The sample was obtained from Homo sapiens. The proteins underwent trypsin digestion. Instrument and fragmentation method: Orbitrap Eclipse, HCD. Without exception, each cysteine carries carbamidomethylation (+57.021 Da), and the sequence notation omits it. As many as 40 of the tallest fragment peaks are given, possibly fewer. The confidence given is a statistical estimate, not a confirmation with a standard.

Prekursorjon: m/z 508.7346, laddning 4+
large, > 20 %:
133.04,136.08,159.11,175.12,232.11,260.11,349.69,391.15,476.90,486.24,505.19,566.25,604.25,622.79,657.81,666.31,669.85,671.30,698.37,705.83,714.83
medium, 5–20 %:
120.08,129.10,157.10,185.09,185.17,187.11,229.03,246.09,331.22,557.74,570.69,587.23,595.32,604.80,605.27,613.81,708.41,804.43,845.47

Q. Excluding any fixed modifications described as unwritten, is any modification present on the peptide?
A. No modifications to list.

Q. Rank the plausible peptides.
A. CVMNVPSLCGTDHTERR, very high

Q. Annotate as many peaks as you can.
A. a1 at 133.04, PS-CO internal at 157.10, y1 at 175.12, PS internal at 185.09, a2 at 232.11, MN internal at 246.09, b2 at 260.11, y2 at 331.22, y5++ at 349.69, b3 at 391.15, y12+++ at 476.90, y8++ at 486.24, b4 at 505.19, y9-NH3++ at 557.74, y9++ at 566.25, b5-NH3 at 587.23, b5 at 604.25, y10++ at 622.79, y11++ at 666.31, y5 at 698.37, y12-H2O++ at 705.83, y12++ at 714.83